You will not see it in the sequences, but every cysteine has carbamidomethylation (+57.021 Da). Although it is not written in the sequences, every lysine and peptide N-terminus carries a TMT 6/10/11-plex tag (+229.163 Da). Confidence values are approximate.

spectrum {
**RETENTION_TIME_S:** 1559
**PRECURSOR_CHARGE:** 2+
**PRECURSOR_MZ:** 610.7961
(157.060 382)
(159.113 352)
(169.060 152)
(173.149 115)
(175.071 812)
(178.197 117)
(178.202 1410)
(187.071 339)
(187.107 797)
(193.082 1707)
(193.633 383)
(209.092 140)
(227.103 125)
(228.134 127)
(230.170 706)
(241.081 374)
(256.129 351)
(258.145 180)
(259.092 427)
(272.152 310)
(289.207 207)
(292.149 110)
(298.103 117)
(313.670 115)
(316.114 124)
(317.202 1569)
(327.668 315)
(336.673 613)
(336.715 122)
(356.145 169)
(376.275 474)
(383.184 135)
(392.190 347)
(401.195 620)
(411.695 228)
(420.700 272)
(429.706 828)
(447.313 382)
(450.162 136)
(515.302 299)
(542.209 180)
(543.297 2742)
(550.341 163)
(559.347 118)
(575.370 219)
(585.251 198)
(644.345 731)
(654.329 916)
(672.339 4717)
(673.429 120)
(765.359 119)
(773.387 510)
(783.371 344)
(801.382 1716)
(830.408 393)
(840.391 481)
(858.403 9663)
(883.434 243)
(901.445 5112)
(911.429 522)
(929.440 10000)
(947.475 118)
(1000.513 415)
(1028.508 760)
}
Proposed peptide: SPEEEGAVSS
Assignment confidence: 0.99
Modifications: only the fixed ones
Theoretical neutral mass: 1219.5771 Da
Precursor mass error: +0.4 ppm
Cleavages seen: 7 of 9
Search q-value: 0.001
From protein: Serine/arginine-rich splicing factor 2 (Srsf2, Q62093)
Location: 212-221
Taxon: Mus musculus
Measured neutral mass: 1219.578 Da
Order not shown by the fragments: P2-E3
Interpreted peaks: 929.440 b7, 858.403 b6, 901.445 a7, 672.339 b4, 543.297 b3, 801.382 b5, 193.082 y2, 317.202 b1, 654.329 b4-H2O, 175.071 y2-H2O, 187.107 int(VS), 1028.508 b8, 644.345 a4, 230.170 whole tag, 911.429 b7-H2O, 773.387 a5, 840.391 b6-H2O, 259.092 int(EE), 1000.513 a8, 830.408 a6, 241.081 int(EE-H2O), 159.113 int(VS-CO), 783.371 b5-H2O, 187.071 int(EG), 515.302 a3, 289.207 a1, 258.145 int(AVS), 542.209 int(PEEEG), 356.145 int(PEE), 169.060 int(EG-H2O), 209.092 int(PE-H2O), 228.134 int(GAV), 227.103 int(PE), 316.114 int(EEG), 298.103 int(EEG-H2O), 292.149 y3

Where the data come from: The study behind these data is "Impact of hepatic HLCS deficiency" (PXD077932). Sample organism: Mus musculus. Peptides were generated by digestion with trypsin. Acquired on Orbitrap Fusion Lumos with HCD.